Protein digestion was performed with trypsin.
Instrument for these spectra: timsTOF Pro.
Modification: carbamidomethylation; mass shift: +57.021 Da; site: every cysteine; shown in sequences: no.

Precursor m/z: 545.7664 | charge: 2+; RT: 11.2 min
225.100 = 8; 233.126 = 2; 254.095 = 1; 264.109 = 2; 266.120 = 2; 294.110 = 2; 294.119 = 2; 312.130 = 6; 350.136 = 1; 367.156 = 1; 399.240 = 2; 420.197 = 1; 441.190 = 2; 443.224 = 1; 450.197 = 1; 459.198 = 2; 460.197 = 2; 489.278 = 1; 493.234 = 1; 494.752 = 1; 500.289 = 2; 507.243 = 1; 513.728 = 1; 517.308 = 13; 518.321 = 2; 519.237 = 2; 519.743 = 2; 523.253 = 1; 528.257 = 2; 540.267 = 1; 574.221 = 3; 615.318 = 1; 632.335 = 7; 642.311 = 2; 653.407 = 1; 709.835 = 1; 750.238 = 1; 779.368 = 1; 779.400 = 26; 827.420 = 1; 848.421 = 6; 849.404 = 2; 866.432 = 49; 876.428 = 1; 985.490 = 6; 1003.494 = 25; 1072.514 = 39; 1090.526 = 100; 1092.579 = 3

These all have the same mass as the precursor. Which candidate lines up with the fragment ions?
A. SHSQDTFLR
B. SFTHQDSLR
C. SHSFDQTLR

Answer: C, SHSFDQTLR. Matching the b and y ions to the spectrum gives 5 for A, 1 for B and 9 for C.

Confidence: 0.99
Annotated peaks: 225.100 (b2), 294.119 (b3-18), 312.130 (b3), 350.136 (SFD internal), 441.190 (b4-18), 450.197 (b8-17^2), 459.198 (b4), 500.289 (y4-17), 517.308 (y4), 574.221 (b5), 615.318 (y5-17), 632.335 (y5), 779.400 (y6), 848.421 (y7-18), 849.404 (y7-17), 866.432 (y7), 985.490 (y8-18), 1003.494 (y8), 1090.526 (prec)